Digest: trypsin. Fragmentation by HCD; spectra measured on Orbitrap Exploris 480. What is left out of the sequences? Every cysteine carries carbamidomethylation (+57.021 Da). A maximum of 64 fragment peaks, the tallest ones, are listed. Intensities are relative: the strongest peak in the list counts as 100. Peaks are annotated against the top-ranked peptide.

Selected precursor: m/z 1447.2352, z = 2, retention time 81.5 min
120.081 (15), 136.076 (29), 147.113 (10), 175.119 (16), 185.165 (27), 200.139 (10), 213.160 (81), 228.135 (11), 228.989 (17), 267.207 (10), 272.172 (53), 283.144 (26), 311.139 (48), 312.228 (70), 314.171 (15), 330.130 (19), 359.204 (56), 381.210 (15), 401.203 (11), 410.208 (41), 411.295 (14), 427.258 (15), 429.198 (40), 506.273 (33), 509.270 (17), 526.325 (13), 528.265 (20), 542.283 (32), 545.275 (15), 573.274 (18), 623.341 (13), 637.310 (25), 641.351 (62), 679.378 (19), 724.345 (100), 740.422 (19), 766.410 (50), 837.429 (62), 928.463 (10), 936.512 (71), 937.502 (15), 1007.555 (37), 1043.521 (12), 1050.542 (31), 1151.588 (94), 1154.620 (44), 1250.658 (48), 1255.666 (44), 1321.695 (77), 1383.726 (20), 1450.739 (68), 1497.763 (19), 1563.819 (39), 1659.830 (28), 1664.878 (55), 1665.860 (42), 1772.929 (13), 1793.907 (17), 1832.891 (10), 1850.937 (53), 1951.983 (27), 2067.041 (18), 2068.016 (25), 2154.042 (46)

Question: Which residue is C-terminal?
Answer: Arginine, written R.

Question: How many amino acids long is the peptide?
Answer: 27 amino acid residues.

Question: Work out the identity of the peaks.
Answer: 175.119: y1+; 272.172: y2+; 359.204: y3+; 506.273: y4+; 637.310: y5+; 724.345: y6+; 837.429: y7+; 1050.542: y9+; 1151.588: y10+; 1250.658: y11+; 1321.695: y12+; 1450.739: y13+; 1563.819: y14+; 1664.878: y15+; 1793.907: y16+; 1850.937: y17+; 1951.983: y18+; 2154.042: y20+; 213.160: b2+; 312.228: b3+; 411.295: b4+; 526.325: b5+; 641.351: b6+; 740.422: b7+; 1043.521: b10+; 623.341: b6-H2O+; 185.165: a2+; 314.171: VVD internal; 330.130: VDD internal; 401.203: GETL internal; 427.258: LVVD internal; 429.198: VVDD internal; 120.081: Imm-F

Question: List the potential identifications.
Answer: {"VLVVDDVSDTGETLEAVTNVISMFSPR": "99%"}

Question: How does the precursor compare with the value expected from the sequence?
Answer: Calculated m/z 1447.2286 implies an error of +4.6 ppm.

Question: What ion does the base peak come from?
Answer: At m/z 724.345 the ion is y6+, which denotes the last 6 residues (SMFSPR), charge 1+.

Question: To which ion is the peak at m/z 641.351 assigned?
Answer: mz=641.351; ion=b6+; description=the first 6 residues (VLVVDD), charge 1+

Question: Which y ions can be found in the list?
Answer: y1, y2, y3, y4, y5, y6, y7, y9, y10, y11, y12, y13, y14, y15, y16, y17, y18 and y20.